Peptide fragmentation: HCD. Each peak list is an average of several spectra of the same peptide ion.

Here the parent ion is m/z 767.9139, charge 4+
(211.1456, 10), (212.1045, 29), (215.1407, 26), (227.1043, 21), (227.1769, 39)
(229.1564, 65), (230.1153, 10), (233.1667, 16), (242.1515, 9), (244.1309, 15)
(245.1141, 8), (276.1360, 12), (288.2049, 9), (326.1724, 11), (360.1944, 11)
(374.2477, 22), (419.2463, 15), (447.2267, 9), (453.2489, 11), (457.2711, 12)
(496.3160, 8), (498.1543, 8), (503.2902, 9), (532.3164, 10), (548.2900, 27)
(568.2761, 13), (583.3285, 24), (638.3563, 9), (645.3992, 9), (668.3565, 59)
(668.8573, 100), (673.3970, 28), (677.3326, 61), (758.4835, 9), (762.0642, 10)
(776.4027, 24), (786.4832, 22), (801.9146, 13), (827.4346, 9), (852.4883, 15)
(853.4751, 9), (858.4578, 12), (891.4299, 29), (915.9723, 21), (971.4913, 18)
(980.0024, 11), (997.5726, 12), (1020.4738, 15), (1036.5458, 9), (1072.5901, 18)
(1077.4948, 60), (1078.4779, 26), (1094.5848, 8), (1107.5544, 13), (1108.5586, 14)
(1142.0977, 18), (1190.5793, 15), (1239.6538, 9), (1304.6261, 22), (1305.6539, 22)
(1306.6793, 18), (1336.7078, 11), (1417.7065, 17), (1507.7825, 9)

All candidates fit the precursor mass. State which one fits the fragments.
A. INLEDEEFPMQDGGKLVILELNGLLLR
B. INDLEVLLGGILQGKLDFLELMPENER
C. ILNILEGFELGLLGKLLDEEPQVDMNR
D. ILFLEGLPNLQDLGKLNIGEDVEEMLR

Answer: D
Matched b and y ions stand at 1 for A, 0 for B, 1 for C and 22 for D.

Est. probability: 99%
Interpreted peaks: 288.2049 -> y2 +LR | 419.2463 -> y3 +M | 548.2900 -> y4 +E | 677.3326 -> y5 +E | 776.4027 -> y6 +V | 891.4299 -> y7 +D | 1020.4738 -> y8 +E | 1077.4948 -> y9 +G | 1190.5793 -> y10 +I | 1304.6261 -> y11 +N | 1417.7065 -> y12 +L | 801.9146 -> y14^2 +GK | 858.4578 -> y15^2 +L | 915.9723 -> y16^2 +D | 980.0024 -> y17^2 +Q | 1036.5458 -> y18^2 +L | 1142.0977 -> y20^2 +PN | 227.1769 -> b2 +IL | 374.2477 -> b3 +F | 673.3970 -> b6 +LEG | 786.4832 -> b7 +L | 997.5726 -> b9 +PN | 971.4913 -> y17-NH3^2 | 645.3992 -> a6 | 758.4835 -> a7 | 211.1456 -> internal LP | 212.1045 -> internal PN | 242.1515 -> internal LQ | 447.2267 -> internal FLEG | 453.2489 -> internal PNLQ | 503.2902 -> internal LFLE | 568.2761 -> internal PNLQD